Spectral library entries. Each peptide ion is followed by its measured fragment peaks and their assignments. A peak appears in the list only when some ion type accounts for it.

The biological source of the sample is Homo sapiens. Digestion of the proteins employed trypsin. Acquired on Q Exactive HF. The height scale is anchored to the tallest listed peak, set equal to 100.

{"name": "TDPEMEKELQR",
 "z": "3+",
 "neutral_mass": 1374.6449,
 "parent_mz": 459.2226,
 "msms": [[112.087,18,"immonium R-17"],[158.093,23,"y1-17"],[175.119,100,"y1"],[189.087,35,"a2"],[217.082,24,"b2"],[387.200,29,"y9^3"],[416.262,15,"y3"],[531.767,12,"y8^2"],[580.292,27,"y9^2"],[673.402,25,"y5"],[933.482,35,"y7"]]}
Assignment confidence: firm, 99%